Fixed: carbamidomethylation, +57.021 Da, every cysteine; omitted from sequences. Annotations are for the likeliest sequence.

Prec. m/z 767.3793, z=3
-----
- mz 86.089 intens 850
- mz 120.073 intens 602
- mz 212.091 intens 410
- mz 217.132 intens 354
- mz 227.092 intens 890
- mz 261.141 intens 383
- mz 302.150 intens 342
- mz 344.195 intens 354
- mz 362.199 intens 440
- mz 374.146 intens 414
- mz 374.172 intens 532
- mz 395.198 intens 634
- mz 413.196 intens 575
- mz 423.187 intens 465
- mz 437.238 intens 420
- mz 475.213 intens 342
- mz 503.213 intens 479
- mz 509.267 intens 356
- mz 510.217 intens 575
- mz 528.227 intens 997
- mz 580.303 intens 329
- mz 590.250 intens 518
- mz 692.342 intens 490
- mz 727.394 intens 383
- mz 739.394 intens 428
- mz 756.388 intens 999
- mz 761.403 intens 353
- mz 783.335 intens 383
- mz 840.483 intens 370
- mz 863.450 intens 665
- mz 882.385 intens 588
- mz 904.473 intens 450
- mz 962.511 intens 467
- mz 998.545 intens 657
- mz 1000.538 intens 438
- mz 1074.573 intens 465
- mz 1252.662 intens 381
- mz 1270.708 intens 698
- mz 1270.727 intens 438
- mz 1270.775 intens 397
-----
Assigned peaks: y3 +TNK (362.199) | y4 +F (509.267) | y5 +A (580.303) | y9 (1074.573) | y11 +PV (1270.708) | b5 (528.227) | y3-18 (344.195) | y11-18 (1252.662) | b4-18 (423.187) | b5-18 (510.217) | int. PEFE (503.213)
Proposed peptide: [Gln->pyro-Glu]-QDTISPEFEPVFSLFAFTNK (prob. 90%)
Chemical formula: C109H154N22O33
Calculated monoisotopic mass: 2299.1049 Da
Precursor error: +4.9 ppm
Share of listed intensity explained: 27%
Bond coverage: 6 of 19
Source protein: Elongator complex protein 2 (ELP2, Q6IA86)
Measured neutral mass: 2299.116 Da

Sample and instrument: Source species: Homo sapiens. Recorded for this sample: strain: 414C2 induced pluripotent stem cell line; material: cells. Digestion protease: trypsin. Instrument of acquisition: TripleTOF 5600.